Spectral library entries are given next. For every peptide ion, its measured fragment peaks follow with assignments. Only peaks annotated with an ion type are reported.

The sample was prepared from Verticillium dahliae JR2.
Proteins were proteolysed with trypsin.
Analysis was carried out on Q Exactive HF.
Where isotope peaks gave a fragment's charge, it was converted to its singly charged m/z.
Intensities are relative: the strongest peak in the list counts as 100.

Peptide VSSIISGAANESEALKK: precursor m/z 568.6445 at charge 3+
129.103	14	y1-H2O
130.087	3	y1-NH3
145.060	6	int. SG
147.113	14	y1
159.113	26	a2
169.097	7	b2-H2O
173.129	35	int. SI-CO
187.108	19	b2
200.103	2	int. GAA
201.123	25	int. SI
216.098	14	int. SGA
256.129	26	b3-H2O
270.145	22	int. SSI-H2O
274.139	5	b3
275.210	11	y2
287.135	7	int. SGAA
288.155	12	int. SSI
314.207	2	int. SII
369.216	7	b4-H2O
388.289	5	y3
401.241	5	int. SSII
459.329	8	y4
495.267	6	y9(2+)
588.367	3	y5
594.292	3	y12-NH3(2+)
659.358	15	y13(2+)
675.402	23	y6
759.406	3	y15(2+)
802.928	3	y16(2+)
804.452	12	y7
918.491	25	y8
989.532	27	y9
1060.551	8	y10
1117.587	49	y11
1204.618	100	y12
1317.692	18	y13
Match probability: 0.99

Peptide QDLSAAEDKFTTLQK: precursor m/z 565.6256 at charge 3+
120.081	49	immonium F
129.103	100	y1-H2O
130.086	26	y1-NH3
147.113	36	y1
226.081	26	b2-H2O
227.067	20	b2-NH3
230.115	11	int. SAA
244.093	26	b2
257.161	27	y2-H2O
258.144	44	y2-NH3
275.171	27	y2
339.166	12	b3-H2O
340.150	9	b3-NH3
489.301	19	y4
497.235	20	b5-H2O
559.620	11	prec-H2O(3+)
568.273	24	b6-H2O
590.352	47	y5
590.812	35	y10(2+)
697.315	17	b7-H2O
737.421	64	y6
812.339	16	b8-H2O
980.540	41	y8
1251.656	54	y11
1338.688	97	y12
Match probability: 0.99

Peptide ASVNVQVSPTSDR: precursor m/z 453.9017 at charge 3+
101.072	4	immonium Q
131.082	4	a2
159.077	5	b2
159.113	5	int. SV-CO
169.098	3	int. SV-H2O
175.119	32	y1
185.092	3	int. SP
186.124	5	int. VN-CO
187.109	4	int. SV
214.119	13	int. VN
228.134	5	int. VQ
240.135	4	b3-H2O
301.150	3	int. SVN
372.188	5	b4
377.179	10	y3
471.256	9	b5
478.227	15	y4
557.272	3	y5-H2O
575.279	100	y5
582.295	3	b6-NH3
599.319	9	b6
662.310	24	y6
761.378	14	y7
Match probability: 0.99

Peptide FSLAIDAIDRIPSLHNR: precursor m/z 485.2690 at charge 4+
157.134	47	int. LA-CO
173.129	58	int. SL-CO
175.119	16	y1
185.129	22	int. LA
201.123	34	int. SL
207.114	41	a2
229.118	7	int. ID
235.107	15	b2
272.160	14	int. SLA
289.164	4	y2
300.155	7	int. AID
330.181	7	b3-H2O
426.218	6	y3
496.787	7	y8(2+)
554.308	5	y9(2+)
626.338	6	y5
694.871	3	y12-H2O(2+)
723.393	40	y6
836.480	5	y7
1220.684	13	y10
1291.726	55	y11
1389.726	7	y12-NH3
1406.754	100	y12
1519.833	44	y13
1590.866	52	y14
Match probability: 0.99

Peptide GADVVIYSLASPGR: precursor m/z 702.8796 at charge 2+
101.072	21	a2
129.066	11	b2
136.076	11	immonium Y
158.092	24	y1-NH3
173.129	5	int. SL-CO
175.120	17	y1
185.165	10	int. VI-CO
199.144	4	int. VV
201.124	9	int. SL
213.161	5	int. VI
216.099	9	a3
244.093	48	b3
312.167	15	y3-NH3
315.167	30	a4
329.191	21	y3
343.161	46	b4
414.234	12	a5
416.224	34	y4
442.227	20	b5
487.263	26	y5
600.351	17	y6
687.378	47	y7
850.444	100	y8
963.529	93	y9
1062.595	64	y10
Match probability: 0.99